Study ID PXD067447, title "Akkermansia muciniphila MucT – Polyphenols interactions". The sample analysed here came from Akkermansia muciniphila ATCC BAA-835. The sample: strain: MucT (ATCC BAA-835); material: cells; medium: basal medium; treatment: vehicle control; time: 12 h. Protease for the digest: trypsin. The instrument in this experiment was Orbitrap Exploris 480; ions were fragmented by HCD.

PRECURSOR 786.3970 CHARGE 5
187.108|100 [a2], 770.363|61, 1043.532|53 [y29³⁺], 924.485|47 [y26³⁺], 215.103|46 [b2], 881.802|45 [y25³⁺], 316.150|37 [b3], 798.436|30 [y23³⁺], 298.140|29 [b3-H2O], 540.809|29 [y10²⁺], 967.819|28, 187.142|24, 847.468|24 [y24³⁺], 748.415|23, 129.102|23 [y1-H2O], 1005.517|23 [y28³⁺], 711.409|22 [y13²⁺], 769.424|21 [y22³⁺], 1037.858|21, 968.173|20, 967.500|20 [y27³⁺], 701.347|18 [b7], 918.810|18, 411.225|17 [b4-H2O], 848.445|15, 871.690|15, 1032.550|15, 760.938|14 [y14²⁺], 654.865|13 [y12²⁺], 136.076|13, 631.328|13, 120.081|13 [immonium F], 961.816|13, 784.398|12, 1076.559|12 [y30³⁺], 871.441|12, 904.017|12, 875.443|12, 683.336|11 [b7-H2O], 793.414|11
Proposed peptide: DVTLGNTVNNEQCFSSGVKEGEVVIIDGMHKVRPGAK (0.90)
Mods: none; Elemental formula: C167H275N49O56S2; Calculated monoisotopic mass: 3926.9619 Da; Backbone bonds with an ion: 15 of 36; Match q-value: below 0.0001; From protein: Efflux transporter, RND family, MFP subunit (Amuc_2029, B2UP68); Residues: 333-369